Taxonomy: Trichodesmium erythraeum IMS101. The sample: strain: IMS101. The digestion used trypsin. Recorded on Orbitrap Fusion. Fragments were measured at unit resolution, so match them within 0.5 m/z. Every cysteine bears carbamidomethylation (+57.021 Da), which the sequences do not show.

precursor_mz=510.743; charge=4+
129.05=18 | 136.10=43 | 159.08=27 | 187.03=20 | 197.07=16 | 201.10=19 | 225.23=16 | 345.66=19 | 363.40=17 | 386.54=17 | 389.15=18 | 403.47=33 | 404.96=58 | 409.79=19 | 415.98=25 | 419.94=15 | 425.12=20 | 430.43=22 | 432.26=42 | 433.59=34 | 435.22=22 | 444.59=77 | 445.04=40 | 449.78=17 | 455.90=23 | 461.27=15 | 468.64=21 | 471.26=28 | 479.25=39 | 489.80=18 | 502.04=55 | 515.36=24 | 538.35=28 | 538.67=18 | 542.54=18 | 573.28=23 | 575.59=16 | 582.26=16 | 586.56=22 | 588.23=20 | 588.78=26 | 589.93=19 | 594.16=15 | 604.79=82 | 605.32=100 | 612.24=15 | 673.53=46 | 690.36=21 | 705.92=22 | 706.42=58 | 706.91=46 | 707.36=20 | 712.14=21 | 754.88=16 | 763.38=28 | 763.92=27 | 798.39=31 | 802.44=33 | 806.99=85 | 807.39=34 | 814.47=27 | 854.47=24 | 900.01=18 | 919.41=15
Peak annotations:
432.26: y_3
673.53: y_5
802.44: y_6
605.32: y_9++
705.92: y_11++
763.38: y_12++
806.99: y_13++
900.01: y_15++
515.36: b_5
612.24: b_6-H2O
136.10: imm. Y
Proposed peptide: QLGESDSDYDKEKLQER (prob. 0.99)
Mods: none
Theoretical neutral mass: 2038.9443 Da
Matched intensity: 24%
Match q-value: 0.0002
Species: Trichodesmium erythraeum
Observed mass: 2038.943 Da